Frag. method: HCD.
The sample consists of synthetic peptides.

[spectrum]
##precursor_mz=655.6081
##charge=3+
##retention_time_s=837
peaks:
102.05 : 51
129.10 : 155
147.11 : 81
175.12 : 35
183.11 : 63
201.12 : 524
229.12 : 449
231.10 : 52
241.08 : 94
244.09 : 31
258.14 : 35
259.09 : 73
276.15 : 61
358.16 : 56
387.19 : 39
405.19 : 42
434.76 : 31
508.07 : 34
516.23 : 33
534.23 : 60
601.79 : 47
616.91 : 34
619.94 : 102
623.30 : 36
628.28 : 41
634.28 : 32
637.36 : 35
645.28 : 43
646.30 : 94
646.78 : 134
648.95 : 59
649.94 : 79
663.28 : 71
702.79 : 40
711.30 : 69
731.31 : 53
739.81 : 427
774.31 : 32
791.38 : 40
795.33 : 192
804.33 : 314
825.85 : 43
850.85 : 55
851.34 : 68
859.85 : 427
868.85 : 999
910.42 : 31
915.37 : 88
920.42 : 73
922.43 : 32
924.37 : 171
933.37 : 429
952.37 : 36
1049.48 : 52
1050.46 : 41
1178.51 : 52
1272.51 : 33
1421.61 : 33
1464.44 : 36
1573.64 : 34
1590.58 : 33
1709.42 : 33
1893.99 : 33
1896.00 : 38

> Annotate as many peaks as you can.
- 147.11: y1
- 276.15: y2
- 405.19: y3
- 534.23: y4
- 663.28: y5
- 791.38: y6
- 920.42: y7
- 1049.48: y8
- 1178.51: y9
- 1421.61: y11
- 711.30: y11²⁺
- 739.81: y12²⁺
- 804.33: y13²⁺
- 868.85: y14²⁺
- 933.37: y15²⁺
- 229.12: b2
- 358.16: b3
- 129.10: y1-H2O
- 258.14: y2-H2O
- 387.19: y3-H2O
- 516.23: y4-H2O
- 645.28: y5-H2O
- 702.79: y11-NH3²⁺
- 731.31: y12-NH3²⁺
- 795.33: y13-H2O²⁺
- 859.85: y14-H2O²⁺
- 924.37: y15-H2O²⁺
- 201.12: a2
- 649.94: parent-NH3³⁺
- 231.10: internal EE-CO
- 241.08: internal EE-H2O
- 244.09: internal NE
- 259.09: internal EE
- 102.05: imm E

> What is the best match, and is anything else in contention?
VEEEGNEEEEKEEEEK
ID confidence: 99%
Lower-ranked matches: none found